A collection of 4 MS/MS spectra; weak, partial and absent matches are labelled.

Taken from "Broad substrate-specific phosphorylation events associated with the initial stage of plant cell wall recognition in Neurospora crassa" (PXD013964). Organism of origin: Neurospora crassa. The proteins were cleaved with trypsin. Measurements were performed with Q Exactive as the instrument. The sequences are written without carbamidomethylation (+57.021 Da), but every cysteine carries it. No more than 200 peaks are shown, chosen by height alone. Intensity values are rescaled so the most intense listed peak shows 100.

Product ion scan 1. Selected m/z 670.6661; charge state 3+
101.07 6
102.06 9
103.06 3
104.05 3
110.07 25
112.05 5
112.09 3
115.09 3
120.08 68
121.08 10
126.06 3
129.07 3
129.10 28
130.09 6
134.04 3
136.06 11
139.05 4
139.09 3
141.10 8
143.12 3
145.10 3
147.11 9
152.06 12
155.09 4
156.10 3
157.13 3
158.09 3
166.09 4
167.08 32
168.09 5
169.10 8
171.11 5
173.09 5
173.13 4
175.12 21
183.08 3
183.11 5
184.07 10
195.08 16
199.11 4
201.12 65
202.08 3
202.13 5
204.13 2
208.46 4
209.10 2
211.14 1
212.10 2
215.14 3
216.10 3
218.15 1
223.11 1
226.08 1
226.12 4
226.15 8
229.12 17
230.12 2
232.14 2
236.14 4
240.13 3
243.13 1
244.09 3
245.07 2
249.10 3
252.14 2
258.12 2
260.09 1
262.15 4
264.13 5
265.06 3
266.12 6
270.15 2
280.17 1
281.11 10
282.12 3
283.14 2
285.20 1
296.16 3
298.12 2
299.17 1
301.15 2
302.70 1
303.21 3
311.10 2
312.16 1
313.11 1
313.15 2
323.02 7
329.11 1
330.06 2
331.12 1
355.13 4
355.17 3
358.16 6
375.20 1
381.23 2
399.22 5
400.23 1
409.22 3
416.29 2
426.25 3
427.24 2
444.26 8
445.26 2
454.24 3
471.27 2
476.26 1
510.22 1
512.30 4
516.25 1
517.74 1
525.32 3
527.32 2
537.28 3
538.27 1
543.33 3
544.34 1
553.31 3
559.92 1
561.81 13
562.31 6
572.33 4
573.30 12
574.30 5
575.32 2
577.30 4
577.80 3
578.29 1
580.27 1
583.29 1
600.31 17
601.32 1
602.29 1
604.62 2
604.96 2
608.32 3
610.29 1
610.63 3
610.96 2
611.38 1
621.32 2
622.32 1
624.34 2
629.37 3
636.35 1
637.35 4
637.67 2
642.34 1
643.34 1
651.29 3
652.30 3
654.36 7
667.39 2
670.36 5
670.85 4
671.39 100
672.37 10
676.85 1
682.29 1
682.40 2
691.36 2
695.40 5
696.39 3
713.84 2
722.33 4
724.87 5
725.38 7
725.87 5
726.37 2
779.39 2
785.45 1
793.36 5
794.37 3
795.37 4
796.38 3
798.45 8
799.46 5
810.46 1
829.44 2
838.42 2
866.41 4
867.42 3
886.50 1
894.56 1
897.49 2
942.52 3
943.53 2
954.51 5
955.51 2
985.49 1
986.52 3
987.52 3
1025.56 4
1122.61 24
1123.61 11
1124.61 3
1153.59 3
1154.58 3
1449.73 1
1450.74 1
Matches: {"DIEAGDSSLPAGSQAVIHSR": "99%"}
Calculated mass: 2008.9814 Da
Neutral mass: 2008.976 Da
Residues the ladder does not order: D1-I2, A4-L9, A15-V16
Fragment ions: 101.07 = immonium Q | 102.06 = immonium E | 110.07 = immonium H | 112.09 = immonium R-NH3 | 158.09 = y1-NH3 | 175.12 = y1 | 201.12 = a2 | 202.13 = a2 iso1 | 216.10 = internal-AGS | 226.12 = internal-PAG | 229.12 = b2 | 230.12 = b2 iso1 | 244.09 = internal-AGD | 260.09 = internal-GDS | 262.15 = y2 | 299.17 = internal-QAV | 313.15 = internal-PAGS | 331.12 = internal-AGDS | 358.16 = b3 | 399.22 = y3 | 512.30 = y4 | 561.81 = y11 2+ | 562.31 = y11 2+ iso1 | 682.40 = y6 | 810.46 = y7 | 866.41 = b18-NH3 2+ | 897.49 = y8 | 954.51 = y9 | 955.51 = y9 iso1 | 1025.56 = y10 | 1122.61 = y11 | 1123.61 = y11 iso1 | 1124.61 = y11 iso2

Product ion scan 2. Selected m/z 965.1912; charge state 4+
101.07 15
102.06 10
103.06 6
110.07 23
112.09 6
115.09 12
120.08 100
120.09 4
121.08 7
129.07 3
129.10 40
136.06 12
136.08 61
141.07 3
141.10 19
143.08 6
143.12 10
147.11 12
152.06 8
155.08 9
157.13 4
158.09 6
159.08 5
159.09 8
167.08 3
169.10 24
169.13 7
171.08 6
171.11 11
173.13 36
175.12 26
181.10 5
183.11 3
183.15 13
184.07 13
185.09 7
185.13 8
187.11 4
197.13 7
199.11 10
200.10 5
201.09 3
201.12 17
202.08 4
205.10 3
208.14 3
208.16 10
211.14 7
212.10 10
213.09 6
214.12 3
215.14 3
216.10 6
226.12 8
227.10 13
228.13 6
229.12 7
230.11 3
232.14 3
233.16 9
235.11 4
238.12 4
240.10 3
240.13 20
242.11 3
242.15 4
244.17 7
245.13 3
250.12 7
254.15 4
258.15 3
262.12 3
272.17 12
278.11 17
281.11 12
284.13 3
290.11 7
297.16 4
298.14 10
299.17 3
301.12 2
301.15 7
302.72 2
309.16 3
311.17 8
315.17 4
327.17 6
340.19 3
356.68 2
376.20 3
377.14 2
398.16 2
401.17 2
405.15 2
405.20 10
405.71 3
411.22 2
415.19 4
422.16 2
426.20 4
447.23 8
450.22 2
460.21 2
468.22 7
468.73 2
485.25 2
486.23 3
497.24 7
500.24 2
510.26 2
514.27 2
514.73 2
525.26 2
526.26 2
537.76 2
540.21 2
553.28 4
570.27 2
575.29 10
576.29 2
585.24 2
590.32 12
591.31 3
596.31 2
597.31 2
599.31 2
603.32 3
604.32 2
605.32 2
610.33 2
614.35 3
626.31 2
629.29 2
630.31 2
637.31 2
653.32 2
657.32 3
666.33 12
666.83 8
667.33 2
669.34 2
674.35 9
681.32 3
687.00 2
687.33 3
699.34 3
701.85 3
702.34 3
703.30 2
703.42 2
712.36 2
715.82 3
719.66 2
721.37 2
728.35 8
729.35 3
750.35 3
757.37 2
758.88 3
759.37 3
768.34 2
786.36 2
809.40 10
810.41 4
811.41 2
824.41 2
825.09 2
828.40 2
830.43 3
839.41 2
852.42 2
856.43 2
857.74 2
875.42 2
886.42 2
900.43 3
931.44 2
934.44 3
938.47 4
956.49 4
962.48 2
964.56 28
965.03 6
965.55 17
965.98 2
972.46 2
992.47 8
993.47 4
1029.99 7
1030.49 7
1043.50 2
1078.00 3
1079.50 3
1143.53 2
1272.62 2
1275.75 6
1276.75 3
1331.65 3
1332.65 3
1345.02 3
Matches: no peptide assigned
Neutral mass: 3856.736 Da

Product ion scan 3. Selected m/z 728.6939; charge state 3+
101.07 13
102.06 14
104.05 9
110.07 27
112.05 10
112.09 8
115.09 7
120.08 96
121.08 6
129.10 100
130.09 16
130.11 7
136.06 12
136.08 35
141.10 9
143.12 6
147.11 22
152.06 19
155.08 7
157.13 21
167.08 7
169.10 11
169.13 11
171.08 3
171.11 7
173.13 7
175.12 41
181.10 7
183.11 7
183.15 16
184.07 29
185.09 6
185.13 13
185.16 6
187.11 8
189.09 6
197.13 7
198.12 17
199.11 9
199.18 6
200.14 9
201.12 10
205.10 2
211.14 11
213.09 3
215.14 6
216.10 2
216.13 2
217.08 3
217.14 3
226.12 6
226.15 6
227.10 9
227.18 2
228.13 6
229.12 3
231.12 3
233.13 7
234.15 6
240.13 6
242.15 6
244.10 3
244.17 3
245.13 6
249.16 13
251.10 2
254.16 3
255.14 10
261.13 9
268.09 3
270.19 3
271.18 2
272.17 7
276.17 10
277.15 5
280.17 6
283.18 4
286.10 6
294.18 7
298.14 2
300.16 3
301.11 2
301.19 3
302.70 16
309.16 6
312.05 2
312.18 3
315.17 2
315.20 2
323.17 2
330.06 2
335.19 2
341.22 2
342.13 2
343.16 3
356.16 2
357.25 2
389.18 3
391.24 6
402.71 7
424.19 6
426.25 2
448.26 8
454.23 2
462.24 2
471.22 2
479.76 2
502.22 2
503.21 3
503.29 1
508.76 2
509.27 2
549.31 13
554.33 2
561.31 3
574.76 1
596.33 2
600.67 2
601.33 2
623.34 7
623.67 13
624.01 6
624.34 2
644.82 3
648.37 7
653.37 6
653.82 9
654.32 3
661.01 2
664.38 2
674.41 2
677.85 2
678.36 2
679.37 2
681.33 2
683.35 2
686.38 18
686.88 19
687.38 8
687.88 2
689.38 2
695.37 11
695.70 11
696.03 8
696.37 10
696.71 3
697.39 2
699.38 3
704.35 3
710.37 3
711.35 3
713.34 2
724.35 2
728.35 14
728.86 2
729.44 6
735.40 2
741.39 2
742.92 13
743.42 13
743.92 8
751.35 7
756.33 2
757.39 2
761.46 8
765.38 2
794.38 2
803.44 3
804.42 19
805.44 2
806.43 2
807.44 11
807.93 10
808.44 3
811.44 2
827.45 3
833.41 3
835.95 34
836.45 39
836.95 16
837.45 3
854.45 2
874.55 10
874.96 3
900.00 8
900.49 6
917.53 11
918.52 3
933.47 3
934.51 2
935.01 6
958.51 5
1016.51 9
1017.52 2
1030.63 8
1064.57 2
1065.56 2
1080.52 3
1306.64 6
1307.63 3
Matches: {"S[Phospho]ESKGELPVSREEALAMIR at M+2": "75%", "SES[Phospho]KGELPVSREEALAMIR at M+2": "5%", "something else": "20%"}
Neutral mass: 2183.060 Da (M+2 peak)
Fragment ions, assuming the first: 102.06 = immonium E | 104.05 = immonium M | 112.09 = immonium R-NH3 | 175.12 = y1 | 271.18 = y2-NH3 | 286.10 = b3-H3PO4 | 471.22 = b5-H3PO4 | 677.85 = y12-NH3 2+ | 678.36 = y12-NH3 2+ iso1 | 686.38 = y12 2+ | 686.88 = y12 2+ iso1 | 687.38 = y12 2+ iso2 | 687.88 = y12 2+ iso3 | 695.37 = p-H3PO4 3+ | 713.34 = b7-H3PO4 | 742.92 = y13 2+ | 743.42 = y13 2+ iso1 | 743.92 = y13 2+ iso2 | 803.44 = y7 | 807.44 = y14 2+ | 835.95 = y15 2+ | 836.45 = y15 2+ iso1 | 836.95 = y15 2+ iso2 | 837.45 = y15 2+ iso3 | 900.00 = y16 2+ | 934.51 = y17-H2O 2+ | 935.01 = y17-NH3 2+

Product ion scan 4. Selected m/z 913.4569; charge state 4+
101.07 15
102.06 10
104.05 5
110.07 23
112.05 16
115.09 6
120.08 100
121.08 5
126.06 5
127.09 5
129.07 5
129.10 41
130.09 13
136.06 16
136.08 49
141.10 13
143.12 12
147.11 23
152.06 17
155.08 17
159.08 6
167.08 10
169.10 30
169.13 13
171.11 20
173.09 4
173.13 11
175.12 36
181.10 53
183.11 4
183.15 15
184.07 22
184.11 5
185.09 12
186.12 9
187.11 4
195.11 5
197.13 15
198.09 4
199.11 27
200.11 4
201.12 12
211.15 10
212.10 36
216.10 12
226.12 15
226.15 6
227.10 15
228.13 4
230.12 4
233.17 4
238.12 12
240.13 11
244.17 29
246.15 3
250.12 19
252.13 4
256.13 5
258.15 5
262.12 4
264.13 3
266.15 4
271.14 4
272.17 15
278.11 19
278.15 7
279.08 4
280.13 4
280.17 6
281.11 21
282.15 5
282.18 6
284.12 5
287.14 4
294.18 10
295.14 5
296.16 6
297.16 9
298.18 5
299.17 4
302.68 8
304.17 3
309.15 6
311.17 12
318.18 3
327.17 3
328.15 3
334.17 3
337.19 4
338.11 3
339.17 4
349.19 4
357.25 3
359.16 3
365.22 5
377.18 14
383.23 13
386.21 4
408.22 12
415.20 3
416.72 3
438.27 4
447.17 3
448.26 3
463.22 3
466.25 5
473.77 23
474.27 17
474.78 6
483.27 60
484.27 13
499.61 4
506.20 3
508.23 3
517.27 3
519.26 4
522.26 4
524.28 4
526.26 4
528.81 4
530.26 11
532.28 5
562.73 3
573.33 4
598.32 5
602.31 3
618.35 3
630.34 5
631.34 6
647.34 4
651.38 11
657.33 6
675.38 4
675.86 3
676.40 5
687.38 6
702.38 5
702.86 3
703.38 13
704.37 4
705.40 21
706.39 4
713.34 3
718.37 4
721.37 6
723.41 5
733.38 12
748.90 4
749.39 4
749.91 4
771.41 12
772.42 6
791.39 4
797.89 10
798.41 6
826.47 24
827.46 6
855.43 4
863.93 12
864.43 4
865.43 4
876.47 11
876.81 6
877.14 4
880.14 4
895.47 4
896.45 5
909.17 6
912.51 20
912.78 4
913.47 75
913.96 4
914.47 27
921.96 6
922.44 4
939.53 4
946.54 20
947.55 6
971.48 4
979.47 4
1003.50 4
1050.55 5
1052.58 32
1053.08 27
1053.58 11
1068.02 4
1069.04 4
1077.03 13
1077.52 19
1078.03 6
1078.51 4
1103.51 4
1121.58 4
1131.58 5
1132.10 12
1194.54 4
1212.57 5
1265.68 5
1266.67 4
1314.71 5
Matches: {"VASPAPSIPALT[Phospho]PTIPN[Deamidated]VTGGYQSQAHSPVFPPNR at M+1": "50%", "VASPAPSIPALT[Phospho]PTIPNVTGGYQSQAHSPVFPPNR at M+2": "15%", "VAS[Phospho]PAPSIPALTPTIPNVTGGYQSQAHSPVFPPNR at M+2": "10%", "VASPAPS[Phospho]IPALTPTIPNVTGGYQSQAHSPVFPPNR at M+2": "5%", "something else": "20%"}
Neutral mass: 3649.798 Da (M+1 peak)
Fragment ions, assuming the first: 101.07 = immonium Q | 110.07 = immonium H | 120.08 = immonium F | 121.08 = immonium F iso1 | 136.08 = immonium Y | 143.12 = a2 | 171.11 = b2 | 175.12 = y1 | 198.09 = internal-TGG-H2O | 216.10 = internal-TGG | 238.12 = internal-ASP-H2O | 240.13 = b3-H2O | 256.13 = internal-ASP | 258.15 = b3 | 266.15 = internal-PAP | 278.11 = internal-GGY | 280.17 = internal-PSI-H2O | 282.18 = internal-IPA | 287.14 = internal-SQA | 298.18 = internal-PSI | 309.15 = internal-PPN | 327.17 = internal-ASPA | 337.19 = b4-H2O | 386.21 = y3 | 408.22 = b5-H2O | 415.20 = internal-QSQA | 466.25 = y4-NH3 | 483.27 = y4 | 484.27 = y4 iso1 | 517.27 = y9-NH3 2+ | 524.28 = internal-PTIPN[Deamidated] | 630.34 = y5 | 631.34 = y5 iso1 | 705.40 = b8-H2O | 723.41 = b8 | 826.47 = y7 | 895.47 = y8-H2O | 896.45 = y8-NH3 | 921.96 = y17 2+ | 971.48 = y18 2+ | 1050.55 = y9 | 1077.52 = y20 2+ | 1078.03 = y20 2+ iso1 | 1121.58 = y10 | 1131.58 = y32 3+